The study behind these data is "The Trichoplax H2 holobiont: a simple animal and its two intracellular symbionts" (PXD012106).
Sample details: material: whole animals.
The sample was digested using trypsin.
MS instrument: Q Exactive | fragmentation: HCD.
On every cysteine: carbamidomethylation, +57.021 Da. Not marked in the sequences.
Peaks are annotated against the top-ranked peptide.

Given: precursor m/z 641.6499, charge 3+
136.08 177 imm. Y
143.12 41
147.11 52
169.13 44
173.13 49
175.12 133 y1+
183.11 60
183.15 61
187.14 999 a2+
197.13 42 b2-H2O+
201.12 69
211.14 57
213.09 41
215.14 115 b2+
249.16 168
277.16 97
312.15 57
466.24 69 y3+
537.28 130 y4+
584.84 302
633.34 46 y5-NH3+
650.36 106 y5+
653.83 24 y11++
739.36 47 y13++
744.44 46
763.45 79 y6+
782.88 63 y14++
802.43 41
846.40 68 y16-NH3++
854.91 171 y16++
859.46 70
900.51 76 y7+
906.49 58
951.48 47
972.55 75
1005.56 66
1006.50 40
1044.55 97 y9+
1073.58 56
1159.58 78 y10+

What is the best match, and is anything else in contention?
* TIGSSGNFDGSHILAYQR (confidence 99%)

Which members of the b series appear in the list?
b2.

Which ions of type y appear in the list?
y1, y3, y4, y5, y6, y7, y9, y10, y11, y13, y14 and y16.

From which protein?
Otoancorin (TRIADDRAFT_63601, B3RMR4, Trichoplax adhaerens), residues 374 to 391.

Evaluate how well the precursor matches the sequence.
We calculate m/z 641.6500, so the error is -0.2 ppm.